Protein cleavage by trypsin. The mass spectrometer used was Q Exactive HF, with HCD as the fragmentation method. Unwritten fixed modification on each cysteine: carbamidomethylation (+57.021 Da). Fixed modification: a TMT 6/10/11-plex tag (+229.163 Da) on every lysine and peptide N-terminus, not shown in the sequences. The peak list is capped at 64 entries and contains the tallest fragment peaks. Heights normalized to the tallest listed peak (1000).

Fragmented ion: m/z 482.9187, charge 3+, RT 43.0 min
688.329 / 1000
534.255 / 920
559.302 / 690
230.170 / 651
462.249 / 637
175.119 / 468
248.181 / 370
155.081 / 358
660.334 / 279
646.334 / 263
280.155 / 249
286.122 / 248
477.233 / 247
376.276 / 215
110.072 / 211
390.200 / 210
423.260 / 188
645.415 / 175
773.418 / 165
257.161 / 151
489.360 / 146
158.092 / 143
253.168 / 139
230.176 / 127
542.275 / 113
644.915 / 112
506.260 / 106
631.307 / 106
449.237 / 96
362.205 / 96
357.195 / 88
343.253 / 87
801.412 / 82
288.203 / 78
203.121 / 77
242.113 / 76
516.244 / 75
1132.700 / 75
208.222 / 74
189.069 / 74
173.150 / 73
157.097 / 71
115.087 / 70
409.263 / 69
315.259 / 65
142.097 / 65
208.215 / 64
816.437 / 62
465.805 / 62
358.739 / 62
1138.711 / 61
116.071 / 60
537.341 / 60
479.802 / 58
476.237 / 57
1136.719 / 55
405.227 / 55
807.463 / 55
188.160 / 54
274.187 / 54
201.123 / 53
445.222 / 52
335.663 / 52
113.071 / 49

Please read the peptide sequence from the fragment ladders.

Converting the precursor at m/z 482.9187 (3+) to neutral mass gives 1445.734 Da.

Beginning at water plus a proton (19.018), read the y ions from the C-terminus:
y1 175.119: +156.101 = R
y2 274.187: +99.068 = V
y3 405.227: +131.040 = M
y4 462.249: +57.022 = G
y5 559.302: +97.053 = P
y6 646.334: +87.032 = S
y8 816.437: +170.103 = a gap that could be A + V, or G + L/I
Taking the last y ion from MH+ leaves 630.30 = a gap, not read here

Beginning at a proton (1.007), read the b ions from the N-terminus:
b1 390.200: +389.193 = C(+57.02) with the terminal +229.16
b2 477.233: +87.033 = S
b3 534.255: +57.022 = G
b4 631.307: +97.052 = P
b5 688.329: +57.022 = G
b6 801.412: +113.083 = L/I

Assigned peptide CSGPGLSPGMVR, theoretical mass 1445.732 Da. The steps do not tell L from I, so the letters chosen there are not shown by the ladders.

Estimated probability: 0.99
Annotated peaks: b5 at 688.329; b3 at 534.255; y5 at 559.302; tag ion at 230.170; y4 at 462.249; y1 at 175.119; internal-GP at 155.081; a5 at 660.334; y6 at 646.334; y5^2+ at 280.155; internal-PGM at 286.122; b2 at 477.233; b1 at 390.200; a6 at 773.418; y2-NH3 at 257.161; y1-NH3 at 158.092; y5-NH3 at 542.275; a3 at 506.260; b4 at 631.307; a2 at 449.237; a1 at 362.205; b6 at 801.412; internal-SGP at 242.113; b3-H2O at 516.244; internal-GM at 189.069; y8 at 816.437; y3 at 405.227; y2 at 274.187; internal-LS at 201.123; y4-NH3 at 445.222